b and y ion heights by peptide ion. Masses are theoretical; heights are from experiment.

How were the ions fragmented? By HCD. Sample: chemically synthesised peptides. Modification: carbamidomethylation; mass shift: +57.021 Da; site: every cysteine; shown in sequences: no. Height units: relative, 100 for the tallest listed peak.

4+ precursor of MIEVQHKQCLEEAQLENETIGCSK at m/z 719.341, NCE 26
147.1128: 8 y1+
234.1448: 12 y2+
245.1318: 12 b2+
374.1744: 16 b3+
394.1755: 12 y3+
451.1969: 84 y4+
454.7108: 4 y8++
532.9218: 8 b13+++
564.2810: 60 y5+
575.6080: 8 b14+++
634.3179: 4 b10++
665.3287: 68 y6+
698.8392: 8 b11++
737.3454: 12 b18+++
738.3604: 12 b6+
763.3605: 24 b12++
794.3713: 24 y7+
798.8791: 48 b13++
862.9084: 100 b14++
908.4142: 56 y8+
919.4504: 32 b15++
983.9717: 28 b16++
994.5139: 4 b8+
1037.4568: 20 y9+
1040.9932: 16 b17++
1105.5144: 12 b18++
1150.5409: 8 y10+

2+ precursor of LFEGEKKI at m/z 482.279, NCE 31
132.1019: 12 y1+
260.1969: 24 y2+
261.1598: 39 b2+
352.2029: 4 y6++
388.2918: 24 y3+
425.7371: 50 y7++
447.2238: 3 b4+
574.3559: 48 y5+
703.3985: 100 y6+
832.4564: 10 b7+
850.4669: 82 y7+

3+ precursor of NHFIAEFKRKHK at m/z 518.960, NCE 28
147.1128: 28 y1+
252.1091: 50 b2+
284.1717: 6 y2+
399.1775: 11 b3+
422.2692: 11 y6++
494.2560: 11 b8++
522.3091: 11 y8++
578.8511: 17 y9++
636.3540: 11 b10++
652.3853: 100 y10++

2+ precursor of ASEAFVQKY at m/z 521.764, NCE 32
159.0764: 47 b2+
182.0812: 88 y1+
288.1190: 47 b3+
310.1761: 100 y2+
342.6894: 5 y5++
359.1561: 19 b4+
438.2347: 42 y3+
486.2453: 2 y8++
506.2245: 8 b5+
537.3031: 39 y4+
605.2930: 5 b6+
684.3715: 48 y5+
755.4086: 46 y6+
884.4512: 22 y7+
971.4833: 12 y8+

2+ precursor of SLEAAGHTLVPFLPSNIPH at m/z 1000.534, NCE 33
156.0768: 35 y1+
201.1234: 4 b2+
253.1295: 100 y2+
330.1660: 4 b3+
366.2136: 3 y3+
401.2031: 2 b4+
472.2402: 1 b5+
480.2565: 2 y4+
529.2617: 1 b6+
538.7904: 1 b11++
664.3413: 11 y6+
666.3206: 10 b7+
767.3682: 14 b8+
777.4254: 1 y7+
880.4523: 14 b9+
979.5208: 31 b10+
1021.5466: 7 y9+
1223.6418: 3 b12+
1336.7260: 5 b13+

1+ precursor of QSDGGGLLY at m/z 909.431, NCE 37
182.0812: 64 y1+
216.0979: 100 b2+
295.1652: 91 y2+
331.1248: 64 b3+
388.1463: 27 b4+
445.1678: 18 b5+
502.1892: 91 b6+
615.2733: 64 b7+
728.3574: 18 b8+

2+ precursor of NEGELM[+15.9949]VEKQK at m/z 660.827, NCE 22
147.1128: 15 y1+
244.0928: 45 b2+
275.1714: 17 y2+
301.1143: 9 b3+
403.2664: 34 y3+
430.1569: 28 b4+
510.7733: 4 y8++
532.3090: 17 y4+
539.2841: 100 y9++
543.2409: 11 b5+
603.8054: 23 y10++
631.3774: 11 y5+
690.2763: 13 b6+
778.4128: 19 y6+
789.3447: 6 b7+
891.4968: 26 y7+
918.3873: 21 b8+
1020.5394: 11 y8+
1046.4823: 6 b9+
1077.5609: 43 y9+
1174.5409: 17 b10+

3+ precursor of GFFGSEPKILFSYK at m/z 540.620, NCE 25
147.1128: 1 y1+
205.0972: 13 b2+
352.1656: 2 b3+
498.2999: 5 y8++
544.2766: 1 y4+
606.3372: 4 y10++
634.8479: 40 y11++
708.3821: 100 y12++
995.5924: 2 y8+

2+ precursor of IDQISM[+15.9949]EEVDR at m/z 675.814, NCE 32
175.1190: 19 y1+
229.1183: 21 b2+
290.1459: 12 y2+
357.1768: 73 b3+
389.2143: 12 y3+
397.6711: 2 y6++
441.1871: 6 y7++
470.2609: 4 b4+
497.7291: 2 y8++
518.2569: 15 y4+
557.2930: 1 b5+
561.7584: 1 y9++
647.2995: 19 y5+
704.3284: 1 b6+
794.3349: 15 y6+
881.3669: 100 y7+
994.4510: 31 y8+
1122.5095: 8 y9+
1237.5365: 11 y10+

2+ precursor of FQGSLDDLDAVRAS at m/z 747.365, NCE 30
276.1343: 75 b2+
333.1557: 14 b3+
333.1881: 19 y3+
420.1878: 7 b4+
432.2565: 9 y4+
503.2936: 30 y5+
533.2719: 1 b5+
618.3206: 24 y6+
648.2988: 2 b6+
659.3253: 1 b12++
673.8309: 4 y13++
731.4046: 21 y7+
763.3257: 1 b7+
846.4316: 23 y8+
961.4585: 36 y9+
1074.5426: 19 y10+
1161.5746: 14 y11+
1218.5961: 100 y12+

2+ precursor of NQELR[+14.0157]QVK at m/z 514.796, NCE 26
147.1128: 44 y1+
243.1088: 60 b2+
246.1812: 13 y2+
372.1514: 11 b3+
392.2090: 62 b6++
393.7452: 9 y6++
441.7432: 16 b7++
457.7745: 52 y7++
544.3566: 17 y4+
657.4406: 48 y5+
783.4108: 13 b6+
786.4832: 100 y6+
882.4792: 71 b7+

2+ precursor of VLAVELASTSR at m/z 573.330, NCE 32
175.1190: 3 y1+
213.1598: 60 b2+
262.1510: 3 y2+
284.1969: 48 b3+
363.1987: 5 y3+
383.2653: 5 b4+
450.2307: 19 y4+
512.3079: 3 b5+
521.2678: 34 y5+
634.3519: 40 y6+
763.3945: 79 y7+
862.4629: 44 y8+
933.5000: 100 y9+
1046.5841: 9 y10+

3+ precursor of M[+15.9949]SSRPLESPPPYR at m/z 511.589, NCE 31
175.1190: 7 y1+
235.0747: 4 b2+
239.6076: 1 b4++
266.6476: 22 y4++
315.1739: 66 y5++
344.6760: 1 b6++
358.6899: 5 y6++
409.1973: 11 b7++
435.2350: 31 y3+
452.7133: 9 b8++
478.2079: 5 b4+
501.2397: 2 b9++
528.2797: 1 y9++
532.2878: 100 y4+
606.3302: 3 y10++
629.3406: 59 y5+
649.8462: 29 y11++
688.3447: 6 b6+
693.3622: 43 y12++
716.3726: 23 y6+
817.3873: 18 b7+
845.4152: 7 y7+
904.4193: 31 b8+
1055.5520: 3 y9+

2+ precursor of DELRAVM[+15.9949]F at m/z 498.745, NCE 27
166.0863: 46 y1+
245.0768: 29 b2+
293.1532: 3 b5++
313.1216: 41 y2+
342.6874: 13 b6++
358.1609: 1 b3+
412.1901: 1 y3+
416.2051: 20 b7++
514.2620: 9 b4+
585.2991: 19 b5+
639.3283: 16 y5+
684.3675: 100 b6+
752.4124: 34 y6+
831.4029: 63 b7+